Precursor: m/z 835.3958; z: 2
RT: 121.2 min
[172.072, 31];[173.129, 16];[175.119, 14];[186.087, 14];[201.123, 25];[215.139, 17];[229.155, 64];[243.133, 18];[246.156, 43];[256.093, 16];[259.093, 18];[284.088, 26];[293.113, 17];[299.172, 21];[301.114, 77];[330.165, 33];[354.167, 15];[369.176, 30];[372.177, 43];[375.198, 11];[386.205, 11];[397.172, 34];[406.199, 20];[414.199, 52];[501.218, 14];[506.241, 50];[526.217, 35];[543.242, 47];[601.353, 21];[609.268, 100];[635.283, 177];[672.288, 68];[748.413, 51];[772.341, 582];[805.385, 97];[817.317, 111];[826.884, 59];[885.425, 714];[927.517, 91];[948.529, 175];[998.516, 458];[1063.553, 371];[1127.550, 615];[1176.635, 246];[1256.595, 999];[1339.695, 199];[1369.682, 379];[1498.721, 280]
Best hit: (+43.01)-QELEEILHEMEAR (medium)
Precursor neutral mass: 1668.777 Da
Peak annotations: b1 at 172.07 | y1 at 175.12 | int. EL-CO at 215.14 | int. EL at 243.13 | y2 at 246.16 | int. EE at 259.09 | b2-NH3 at 284.09 | b2 at 301.11 | int. ELE-H2O at 354.17 | int. ELE at 372.18 | y3 at 375.20 | a3 at 386.21 | b3-NH3 at 397.17 | b3 at 414.20 | int. ELEE at 501.22 | y4 at 506.24 | b4-NH3 at 526.22 | b4 at 543.24 | y5 at 635.28 | b5 at 672.29 | y6 at 772.34 | precursor-NH3^2 at 826.88 | y7 at 885.43 | y8 at 998.52 | y9 at 1127.55 | y10 at 1256.60 | y11 at 1369.68 | y12 at 1498.72

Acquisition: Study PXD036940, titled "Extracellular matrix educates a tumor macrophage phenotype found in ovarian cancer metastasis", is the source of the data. The analysed material came from Homo sapiens. Conditions of this sample: clinical group: ovarian cancer metastasis; extract: ECM enrichment, urea solubilization, trypsin digest. Proteins were subjected to digestion with trypsin. The instrument was Q Exactive.